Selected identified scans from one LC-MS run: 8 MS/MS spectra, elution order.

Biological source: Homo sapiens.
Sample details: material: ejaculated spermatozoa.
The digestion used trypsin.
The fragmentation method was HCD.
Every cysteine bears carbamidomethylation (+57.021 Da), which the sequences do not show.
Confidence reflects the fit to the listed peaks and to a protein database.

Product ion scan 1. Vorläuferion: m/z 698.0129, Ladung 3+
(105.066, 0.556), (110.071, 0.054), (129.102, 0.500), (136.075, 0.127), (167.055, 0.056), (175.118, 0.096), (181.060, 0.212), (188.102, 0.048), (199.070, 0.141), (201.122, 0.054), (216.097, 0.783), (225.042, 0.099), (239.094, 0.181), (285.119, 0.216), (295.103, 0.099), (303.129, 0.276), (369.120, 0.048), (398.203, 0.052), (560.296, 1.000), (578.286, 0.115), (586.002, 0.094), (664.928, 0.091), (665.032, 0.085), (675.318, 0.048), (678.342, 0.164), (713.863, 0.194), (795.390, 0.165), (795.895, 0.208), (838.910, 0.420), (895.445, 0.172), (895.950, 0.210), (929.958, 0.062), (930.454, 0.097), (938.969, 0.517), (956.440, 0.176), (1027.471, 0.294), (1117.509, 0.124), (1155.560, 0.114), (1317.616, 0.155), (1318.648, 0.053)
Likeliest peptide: SQSLSYASLKAGSHDPKCR [firm, 99%]
Molecular formula: C87H142N28O30S | From protein: A-kinase anchor protein 4 (AKAP4, Q5JQC9) | Precursor neutral mass: 2091.017 Da
Peak labels:
110.071 → imm H
136.075 → imm Y
175.118 → y1
188.102 → a2
199.070 → b2-NH3
201.122 → internal SL
216.097 → b2
285.119 → b3-H2O
303.129 → b3
398.203 → b4-H2O
560.296 → y4
578.286 → y10++
675.318 → y5
678.342 → y12++
713.863 → y13++
795.390 → y14++
795.895 → y14++ isotope
838.910 → y15++
895.445 → y16++
895.950 → y16++ isotope
929.958 → y17-H2O++
930.454 → y17-NH3++
938.969 → y17++
956.440 → y8
1027.471 → y9
1155.560 → y10

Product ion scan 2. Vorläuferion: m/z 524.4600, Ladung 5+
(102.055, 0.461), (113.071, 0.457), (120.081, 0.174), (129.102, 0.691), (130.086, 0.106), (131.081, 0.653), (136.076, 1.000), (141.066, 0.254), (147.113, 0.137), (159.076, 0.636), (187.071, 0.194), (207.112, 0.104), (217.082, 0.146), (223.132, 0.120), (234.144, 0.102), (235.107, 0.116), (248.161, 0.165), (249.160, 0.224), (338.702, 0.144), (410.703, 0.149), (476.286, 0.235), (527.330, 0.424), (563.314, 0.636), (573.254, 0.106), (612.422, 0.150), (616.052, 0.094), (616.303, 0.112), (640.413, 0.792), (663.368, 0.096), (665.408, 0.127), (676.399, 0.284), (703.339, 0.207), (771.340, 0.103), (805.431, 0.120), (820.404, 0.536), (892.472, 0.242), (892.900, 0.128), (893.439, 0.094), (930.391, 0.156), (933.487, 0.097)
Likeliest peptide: GTGEESREGGQKSFLYSELSNKSK [good, 90%]
Molecular formula: C110H176N32O42 | From protein: A-kinase anchor protein 4 (AKAP4, Q5JQC9) | Precursor neutral mass: 2617.264 Da
Peak labels:
102.055 → imm E
120.081 → imm F
129.102 → y1-H2O
130.086 → y1-NH3
131.081 → a2
136.076 → imm Y
141.066 → b2-H2O
147.113 → y1
159.076 → b2
187.071 → internal GE
207.112 → internal SF-CO
217.082 → internal ES
234.144 → y2
235.107 → internal SF
338.702 → y6++
476.286 → y4
563.314 → y5
676.399 → y6
892.472 → y8

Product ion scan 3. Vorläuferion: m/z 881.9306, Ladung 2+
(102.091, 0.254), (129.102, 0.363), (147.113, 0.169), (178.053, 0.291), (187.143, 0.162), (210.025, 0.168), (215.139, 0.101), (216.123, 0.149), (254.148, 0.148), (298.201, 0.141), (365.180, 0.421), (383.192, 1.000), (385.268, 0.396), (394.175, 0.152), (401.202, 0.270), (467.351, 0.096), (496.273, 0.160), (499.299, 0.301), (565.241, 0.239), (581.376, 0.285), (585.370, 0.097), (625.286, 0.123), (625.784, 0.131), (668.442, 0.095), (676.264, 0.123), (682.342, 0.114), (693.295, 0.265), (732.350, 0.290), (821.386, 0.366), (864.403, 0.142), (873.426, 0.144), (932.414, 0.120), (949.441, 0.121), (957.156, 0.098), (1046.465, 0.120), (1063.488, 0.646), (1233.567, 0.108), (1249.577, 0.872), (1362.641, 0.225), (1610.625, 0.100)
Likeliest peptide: EGLTIWNQKQGNSCK [firm, 99%]
Molecular formula: C74H119N23O25S | From protein: A-kinase anchor protein 4 (AKAP4, Q5JQC9) | Precursor neutral mass: 1761.847 Da
Peak labels:
129.102 → y1-H2O
147.113 → y1
187.143 → internal LT-CO
215.139 → internal LT
383.192 → b4-H2O
394.175 → y3
401.202 → b4
496.273 → b5-H2O
565.241 → y5
625.286 → y10++
625.784 → y10++ isotope
676.264 → y6-NH3
682.342 → b6-H2O
693.295 → y6
732.350 → y12++
821.386 → y7
873.426 → parent-NH3++
932.414 → y8-NH3
949.441 → y8
1046.465 → y9-NH3
1063.488 → y9
1249.577 → y10
1362.641 → y11

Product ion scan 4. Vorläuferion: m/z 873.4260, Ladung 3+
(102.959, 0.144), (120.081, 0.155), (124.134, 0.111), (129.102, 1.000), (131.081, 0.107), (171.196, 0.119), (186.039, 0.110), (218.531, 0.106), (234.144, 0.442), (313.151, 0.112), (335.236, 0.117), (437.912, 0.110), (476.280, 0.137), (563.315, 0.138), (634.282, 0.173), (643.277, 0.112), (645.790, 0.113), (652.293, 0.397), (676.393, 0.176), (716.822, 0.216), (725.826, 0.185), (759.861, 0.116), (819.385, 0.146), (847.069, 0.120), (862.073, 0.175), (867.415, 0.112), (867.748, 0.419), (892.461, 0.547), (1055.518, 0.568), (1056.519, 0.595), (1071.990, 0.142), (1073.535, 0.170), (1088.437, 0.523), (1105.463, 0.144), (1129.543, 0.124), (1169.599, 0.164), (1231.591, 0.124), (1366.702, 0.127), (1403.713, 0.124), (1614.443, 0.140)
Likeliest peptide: GTGEESREGGQKSFLYSELSNKSK [good, 90%]
Molecular formula: C110H176N32O42 | From protein: A-kinase anchor protein 4 (AKAP4, Q5JQC9) | Precursor neutral mass: 2617.256 Da
Peak labels:
120.081 → imm F
129.102 → y1-H2O
131.081 → a2
234.144 → y2
476.280 → y4
563.315 → y5
643.277 → b13-H2O++
652.293 → b13++
676.393 → y6
716.822 → b14-H2O++
725.826 → b14++
867.415 → parent-H2O+++
867.748 → parent-NH3+++
892.461 → y8
1055.518 → y9
1056.519 → y9 isotope
1071.990 → b20++
1088.437 → b11

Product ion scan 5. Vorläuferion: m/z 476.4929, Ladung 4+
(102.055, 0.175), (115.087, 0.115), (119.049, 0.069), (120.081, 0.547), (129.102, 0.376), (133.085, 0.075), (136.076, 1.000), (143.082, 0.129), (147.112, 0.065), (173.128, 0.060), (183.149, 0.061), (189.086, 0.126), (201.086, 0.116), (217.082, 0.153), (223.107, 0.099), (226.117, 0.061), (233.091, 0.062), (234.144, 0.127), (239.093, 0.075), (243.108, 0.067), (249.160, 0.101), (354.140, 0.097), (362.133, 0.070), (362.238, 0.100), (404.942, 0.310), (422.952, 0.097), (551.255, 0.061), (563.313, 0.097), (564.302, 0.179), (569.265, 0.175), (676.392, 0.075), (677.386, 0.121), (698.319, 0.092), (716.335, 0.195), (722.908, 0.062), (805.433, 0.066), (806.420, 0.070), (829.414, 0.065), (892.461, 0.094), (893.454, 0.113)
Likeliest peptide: EGGQKSFLYSELSN[Deamidated]KSK [good, 90%]
Molecular formula: C83H131N21O30 | From protein: A-kinase anchor protein 4 (AKAP4, Q5JQC9) | Precursor neutral mass: 1901.942 Da
Peak labels:
102.055 → a1
120.081 → imm F
129.102 → y1-H2O
136.076 → imm Y
147.112 → y1
189.086 → internal SE-CO
217.082 → internal SE
234.144 → y2
243.108 → internal GGQ
354.140 → b4-H2O
362.238 → y3
564.302 → y5
569.265 → b6-H2O
677.386 → y6
716.335 → b7-H2O
806.420 → y7
829.414 → b8-H2O
893.454 → y8

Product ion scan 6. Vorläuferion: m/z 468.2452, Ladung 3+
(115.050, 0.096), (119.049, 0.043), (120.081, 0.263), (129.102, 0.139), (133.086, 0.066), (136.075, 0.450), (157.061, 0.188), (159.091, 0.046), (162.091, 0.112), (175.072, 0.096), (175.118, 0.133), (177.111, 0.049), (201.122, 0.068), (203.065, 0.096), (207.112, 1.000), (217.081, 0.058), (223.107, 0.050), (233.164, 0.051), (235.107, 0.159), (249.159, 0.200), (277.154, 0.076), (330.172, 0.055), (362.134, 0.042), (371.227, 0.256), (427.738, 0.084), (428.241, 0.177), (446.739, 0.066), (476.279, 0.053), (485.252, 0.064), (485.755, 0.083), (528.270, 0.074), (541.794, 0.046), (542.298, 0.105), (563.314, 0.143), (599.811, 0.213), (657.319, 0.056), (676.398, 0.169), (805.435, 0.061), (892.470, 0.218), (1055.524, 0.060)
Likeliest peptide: SFLYSELSNKSK [firm, 99%]
Molecular formula: C63H99N15O21 | From protein: A-kinase anchor protein 4 (AKAP4, Q5JQC9) | Precursor neutral mass: 1401.714 Da
Peak labels:
120.081 → imm F
129.102 → y1-H2O
136.075 → imm Y
201.122 → internal LS
207.112 → a2
217.081 → internal SE
235.107 → b2
249.159 → internal LY-CO
277.154 → internal LY
446.739 → y8++
476.279 → y4
528.270 → y9++
563.314 → y5
676.398 → y6
805.435 → y7
892.470 → y8
1055.524 → y9

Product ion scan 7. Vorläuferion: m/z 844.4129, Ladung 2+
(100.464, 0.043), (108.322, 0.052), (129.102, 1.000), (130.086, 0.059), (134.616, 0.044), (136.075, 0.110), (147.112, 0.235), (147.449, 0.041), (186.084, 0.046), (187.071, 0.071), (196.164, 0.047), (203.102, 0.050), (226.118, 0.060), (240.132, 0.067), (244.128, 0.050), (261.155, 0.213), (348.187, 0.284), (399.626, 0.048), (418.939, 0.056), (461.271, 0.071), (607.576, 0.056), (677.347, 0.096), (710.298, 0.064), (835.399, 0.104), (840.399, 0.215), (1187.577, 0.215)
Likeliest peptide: EGGQ[Deamidated]KSFLYSELSNK [firm, 98%]
Molecular formula: C74H114N18O27 | From protein: A-kinase anchor protein 4 (AKAP4, Q5JQC9) | Precursor neutral mass: 1686.811 Da
Peak labels:
129.102 → y1-H2O
130.086 → y1-NH3
136.075 → imm Y
147.112 → y1
187.071 → b2
244.128 → y2-NH3
261.155 → y2
348.187 → y3
461.271 → y4
677.347 → y6
835.399 → parent-H2O++

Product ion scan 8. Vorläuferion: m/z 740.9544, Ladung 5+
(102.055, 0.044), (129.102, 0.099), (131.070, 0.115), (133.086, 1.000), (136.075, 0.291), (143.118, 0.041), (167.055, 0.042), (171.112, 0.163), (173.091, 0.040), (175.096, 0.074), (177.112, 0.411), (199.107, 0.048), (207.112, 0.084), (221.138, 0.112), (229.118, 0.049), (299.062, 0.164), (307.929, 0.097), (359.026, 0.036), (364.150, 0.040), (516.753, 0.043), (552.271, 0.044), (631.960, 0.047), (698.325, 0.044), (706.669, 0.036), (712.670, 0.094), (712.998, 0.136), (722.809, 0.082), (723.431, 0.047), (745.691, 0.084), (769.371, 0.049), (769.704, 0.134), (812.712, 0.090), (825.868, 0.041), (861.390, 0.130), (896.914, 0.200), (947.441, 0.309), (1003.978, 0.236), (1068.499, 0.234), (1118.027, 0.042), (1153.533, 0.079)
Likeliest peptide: TPASKIASEM[Oxidation]AYEAVELTAAEMRGTGEESREGGQK [good, 90%]
Molecular formula: C152H250N44O59S2 | From protein: A-kinase anchor protein 4 (AKAP4, Q5JQC9) | Precursor neutral mass: 3699.736 Da
Peak labels:
102.055 → imm E
129.102 → y1-H2O
136.075 → imm Y
171.112 → a2
173.091 → internal TA
199.107 → b2
229.118 → internal VE
364.150 → internal AYE
516.753 → b10++
552.271 → b11++
631.960 → y18+++
698.325 → b13++
712.670 → y20+++
712.998 → y20+++ isotope
745.691 → y21+++
769.371 → y22+++
769.704 → y22+++ isotope
861.390 → y16++
896.914 → y17++
947.441 → y18++
1003.978 → y19++
1068.499 → y20++
1118.027 → y21++